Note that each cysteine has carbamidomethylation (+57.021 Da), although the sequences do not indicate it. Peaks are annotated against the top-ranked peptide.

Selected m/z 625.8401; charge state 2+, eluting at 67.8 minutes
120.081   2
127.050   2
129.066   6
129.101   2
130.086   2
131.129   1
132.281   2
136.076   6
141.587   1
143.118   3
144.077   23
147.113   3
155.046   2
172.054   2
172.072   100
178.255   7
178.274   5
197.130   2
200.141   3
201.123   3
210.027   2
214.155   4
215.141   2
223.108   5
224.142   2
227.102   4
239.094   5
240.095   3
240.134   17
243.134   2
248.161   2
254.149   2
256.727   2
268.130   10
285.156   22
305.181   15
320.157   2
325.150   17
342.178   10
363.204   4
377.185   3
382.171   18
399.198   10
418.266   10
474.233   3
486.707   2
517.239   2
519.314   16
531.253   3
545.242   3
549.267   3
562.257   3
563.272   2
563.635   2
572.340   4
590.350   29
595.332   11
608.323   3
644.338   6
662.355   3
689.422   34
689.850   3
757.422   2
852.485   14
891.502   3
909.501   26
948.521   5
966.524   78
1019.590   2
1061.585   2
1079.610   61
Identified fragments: [(147.113, "y1 +K"), (248.161, "y2 +T"), (305.181, "y3 +G"), (418.266, "y4 +I"), (519.314, "y5 +T"), (590.350, "y6 +A"), (689.422, "y7 +V"), (852.485, "y8 +Y"), (909.501, "y9 +G"), (966.524, "y10 +G"), (1079.610, "y11 +L"), (172.072, "b1 +[+43.0058]-Q"), (285.156, "b2 +L"), (342.178, "b3 +G"), (399.198, "b4 +G"), (562.257, "b5 +Y"), (129.101, "y1-H2O"), (130.086, "y1-NH3"), (572.340, "y6-H2O"), (891.502, "y9-H2O"), (948.521, "y10-H2O"), (268.130, "b2-NH3"), (325.150, "b3-NH3"), (382.171, "b4-NH3"), (144.077, "a1"), (197.130, "int(TI-H2O)"), (215.141, "int(TI)"), (377.185, "int(GGYV)"), (136.076, "imm Y")]
Interpretation: [+43.0058]-QLGGYVATIGTK
ID confidence: likely, 65%

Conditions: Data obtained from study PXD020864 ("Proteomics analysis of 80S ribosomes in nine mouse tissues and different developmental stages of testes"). The analysed material came from Mus musculus. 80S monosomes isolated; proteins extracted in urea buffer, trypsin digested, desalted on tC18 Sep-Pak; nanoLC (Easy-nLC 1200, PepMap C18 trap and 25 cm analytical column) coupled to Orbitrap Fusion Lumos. Sample conditions: material: liver; time: adult; extract: 80S ribosome (monosome) proteins. Enzymatic digestion was performed using trypsin. Tandem mass spectra were obtained on Orbitrap Fusion Lumos by means of HCD fragmentation.